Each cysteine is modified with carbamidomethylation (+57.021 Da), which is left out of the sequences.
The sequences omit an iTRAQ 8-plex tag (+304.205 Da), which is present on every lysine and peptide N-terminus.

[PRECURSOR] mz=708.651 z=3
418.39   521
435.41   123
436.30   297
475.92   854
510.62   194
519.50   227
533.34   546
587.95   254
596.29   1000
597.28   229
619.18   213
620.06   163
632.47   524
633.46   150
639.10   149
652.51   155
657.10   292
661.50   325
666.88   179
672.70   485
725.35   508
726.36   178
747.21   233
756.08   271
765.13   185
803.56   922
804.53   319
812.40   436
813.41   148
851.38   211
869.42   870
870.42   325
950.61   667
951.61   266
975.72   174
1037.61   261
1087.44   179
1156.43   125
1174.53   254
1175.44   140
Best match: LDVGNFSW(diox)GSECCTR - 0.90
Mods: dioxidation on W8
Formula: C81[13C]7H134N25[15N]O31S2
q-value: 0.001
Residues whose order the peaks leave open: G4-N5, C13-T14
Peaks accounted for: b1 at 418.39, y7^2+ at 435.41, y3 at 436.30, b7^2+ at 519.50, b2 at 533.34, y9^2+ at 587.95, y4 at 596.29, y4 isotope at 597.28, b3 at 632.47, b3 isotope at 633.46, y10-H2O^2+ at 652.51, b9^2+ at 657.10, y10^2+ at 661.50, y5 at 725.35, y5 isotope at 726.36, y12^2+ at 747.21, b11-H2O^2+ at 756.08, b11^2+ at 765.13, b5 at 803.56, b5 isotope at 804.53, y6 at 812.40, y6 isotope at 813.41, y7-H2O at 851.38, y7 at 869.42, y7 isotope at 870.42, b6 at 950.61, b6 isotope at 951.61, b14^2+ at 975.72, b7 at 1037.61, y8 at 1087.44, y9 at 1174.53, y9 isotope at 1175.44

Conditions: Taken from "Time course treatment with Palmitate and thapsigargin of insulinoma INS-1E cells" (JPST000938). Material from Rattus rattus was analysed. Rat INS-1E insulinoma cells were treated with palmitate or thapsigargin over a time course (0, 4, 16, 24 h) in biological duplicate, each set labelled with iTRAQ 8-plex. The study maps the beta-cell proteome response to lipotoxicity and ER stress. Recorded for this sample: material: INS-1E insulinoma cells; strain: INS-1E. Protein cleavage by trypsin. How were the spectra acquired? On LTQ Orbitrap Velos, using CID. The fragment scans are low resolution (about ±0.5 m/z).